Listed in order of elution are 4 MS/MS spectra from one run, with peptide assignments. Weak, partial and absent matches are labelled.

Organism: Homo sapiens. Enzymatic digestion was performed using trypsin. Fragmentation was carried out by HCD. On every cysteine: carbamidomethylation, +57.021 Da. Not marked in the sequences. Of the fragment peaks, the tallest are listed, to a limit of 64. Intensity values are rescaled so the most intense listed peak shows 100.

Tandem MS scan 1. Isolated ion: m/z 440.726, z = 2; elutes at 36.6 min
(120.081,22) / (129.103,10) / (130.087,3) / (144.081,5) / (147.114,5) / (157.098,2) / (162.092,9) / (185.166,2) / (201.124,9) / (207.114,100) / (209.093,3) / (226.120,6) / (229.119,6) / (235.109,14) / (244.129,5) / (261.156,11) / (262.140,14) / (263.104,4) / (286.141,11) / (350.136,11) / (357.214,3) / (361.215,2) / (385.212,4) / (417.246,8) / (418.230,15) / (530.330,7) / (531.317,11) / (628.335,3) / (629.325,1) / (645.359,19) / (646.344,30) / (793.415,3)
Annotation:
147.114 y1
262.140 y2
361.215 y3
418.230 y4
531.317 y5
646.344 y6
793.415 y7
235.109 b2
350.136 b3
129.103 y1-H2O
130.087 y1-NH3
244.129 y2-H2O
628.335 y6-H2O
207.114 a2
157.098 int GV
201.124 int DI-CO
229.119 int DI
263.104 int FD
286.141 int DIG
385.212 int DIGV
120.081 imm. F
Proposed peptide: SFDIGVN(+0.98)K
Confidence in the match: 99%
Competing matches: n/a

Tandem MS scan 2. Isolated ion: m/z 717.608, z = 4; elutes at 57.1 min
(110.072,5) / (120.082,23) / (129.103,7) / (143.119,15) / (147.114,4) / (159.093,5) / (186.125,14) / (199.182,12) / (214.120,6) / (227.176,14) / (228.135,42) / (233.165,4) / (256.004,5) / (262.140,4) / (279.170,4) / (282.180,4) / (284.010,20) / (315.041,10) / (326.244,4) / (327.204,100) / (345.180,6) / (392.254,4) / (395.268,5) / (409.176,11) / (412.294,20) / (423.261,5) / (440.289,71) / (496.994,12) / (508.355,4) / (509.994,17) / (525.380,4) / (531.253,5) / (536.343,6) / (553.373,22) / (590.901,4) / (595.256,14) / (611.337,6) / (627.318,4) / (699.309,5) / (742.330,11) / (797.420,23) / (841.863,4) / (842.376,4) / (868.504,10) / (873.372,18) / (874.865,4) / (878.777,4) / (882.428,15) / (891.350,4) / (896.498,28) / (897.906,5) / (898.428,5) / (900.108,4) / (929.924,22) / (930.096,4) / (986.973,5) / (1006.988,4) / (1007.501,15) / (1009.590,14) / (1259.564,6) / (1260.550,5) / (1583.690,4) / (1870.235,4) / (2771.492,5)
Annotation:
147.114 y1
262.140 y2
409.176 y3
595.256 y4
742.330 y5
1259.564 y10
873.372 y14(2+)
929.924 y15(2+)
797.420 b7
896.498 b8
1009.590 b9
1006.988 b18(2+)
129.103 y1-H2O
345.180 y3-CH4SO
143.119 a2
868.504 a8
326.244 int VII
327.204 int LNV
440.289 int LNVI
110.072 imm. H
120.082 imm. F
159.093 imm. W
Proposed peptide: GLQDRLNVIIFSDHGMTDIFWM(+15.99)DK
Confidence in the match: 90%
Competing matches: n/a

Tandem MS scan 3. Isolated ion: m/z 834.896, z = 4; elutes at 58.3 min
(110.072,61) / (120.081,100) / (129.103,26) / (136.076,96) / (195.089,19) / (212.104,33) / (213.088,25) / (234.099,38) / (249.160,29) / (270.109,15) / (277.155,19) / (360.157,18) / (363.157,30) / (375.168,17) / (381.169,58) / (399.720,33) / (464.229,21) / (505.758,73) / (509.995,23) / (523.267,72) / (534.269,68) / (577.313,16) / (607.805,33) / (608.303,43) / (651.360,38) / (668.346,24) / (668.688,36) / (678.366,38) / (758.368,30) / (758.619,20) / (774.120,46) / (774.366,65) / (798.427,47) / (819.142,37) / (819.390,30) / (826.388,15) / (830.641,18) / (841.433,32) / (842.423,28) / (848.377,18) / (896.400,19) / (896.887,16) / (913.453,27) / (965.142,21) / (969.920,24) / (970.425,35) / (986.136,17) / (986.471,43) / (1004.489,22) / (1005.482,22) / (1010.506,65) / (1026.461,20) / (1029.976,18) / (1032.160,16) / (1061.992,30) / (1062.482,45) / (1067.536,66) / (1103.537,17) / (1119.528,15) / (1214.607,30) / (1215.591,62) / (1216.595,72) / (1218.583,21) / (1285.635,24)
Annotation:
523.267 y4
651.360 y5
798.427 y6
399.720 y6(2+)
913.453 y7
1010.506 y8
505.758 y8(2+)
1067.536 y9
534.269 y9(2+)
1214.607 y10
607.805 y10(2+)
1285.635 y11
986.136 y25(3+)
774.120 y26(4+)
381.169 b3
896.400 b15(2+)
969.920 b16(2+)
1026.461 b17(2+)
1061.992 b18(2+)
363.157 b3-H2O
830.641 precursor-NH3(4+)
195.089 int HG
213.088 int PD
270.109 int GPD
360.157 int PDF
110.072 imm. H
120.081 imm. F
136.076 imm. Y
608.303 y10(2+)+i
774.366 y26(4+)+i
970.425 b16(2+)+i
986.471 y25(3+)+i
Proposed peptide: GWHGYDNELMDM(+15.99)RGIFLAFGPDFKSNFR
Confidence in the match: 50%
Competing matches: GWHGYDNELM(+15.99)DMRGIFLAFGPDFKSNFR [40%]
Likely co-fragmented peptide: YLTPDFPSLSYPNYYTLMTGR [z=3] - b2 277.155, y4 464.229, y5 577.313, y6 678.366, y7 841.433, y8 1004.489, y10 1215.591

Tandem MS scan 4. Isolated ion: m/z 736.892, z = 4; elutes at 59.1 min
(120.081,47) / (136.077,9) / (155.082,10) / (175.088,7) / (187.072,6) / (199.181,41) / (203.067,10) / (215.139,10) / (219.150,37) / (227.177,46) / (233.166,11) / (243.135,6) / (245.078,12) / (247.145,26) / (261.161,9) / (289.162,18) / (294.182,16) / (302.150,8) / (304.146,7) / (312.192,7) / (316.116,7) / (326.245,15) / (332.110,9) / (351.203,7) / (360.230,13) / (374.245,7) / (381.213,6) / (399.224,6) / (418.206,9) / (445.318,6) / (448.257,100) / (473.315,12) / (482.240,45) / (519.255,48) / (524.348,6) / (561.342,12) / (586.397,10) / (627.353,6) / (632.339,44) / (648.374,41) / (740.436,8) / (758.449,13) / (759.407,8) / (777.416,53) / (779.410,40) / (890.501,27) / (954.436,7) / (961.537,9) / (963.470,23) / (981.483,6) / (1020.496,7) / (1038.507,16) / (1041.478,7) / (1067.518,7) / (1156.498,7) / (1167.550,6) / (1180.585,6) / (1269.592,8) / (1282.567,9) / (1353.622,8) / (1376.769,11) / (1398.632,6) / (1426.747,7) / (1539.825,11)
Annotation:
294.182 y2
351.203 y3
448.257 y4
561.342 y5
648.374 y6
777.416 y7
890.501 y8
961.537 y9
227.177 b2
326.245 b3
473.315 b4
586.397 b5
1376.769 b12
1539.825 b13
759.407 y7-H2O
199.181 a2
445.318 a4
155.082 int PG
203.067 int SD
215.139 int LE-CO
219.150 int VF-CO
233.166 int FL-CO
243.135 int LE
245.078 int DE
247.145 int VF
261.161 int FL
302.150 int PGF
316.116 int DEA
332.110 int SDE
360.230 int LVF
374.245 int FLL
399.224 int LLDG
120.081 imm. F
136.077 imm. Y
Proposed peptide: LLVFLLDGFRSDYISDEALESLPGFK
Confidence in the match: 99%
Competing matches: n/a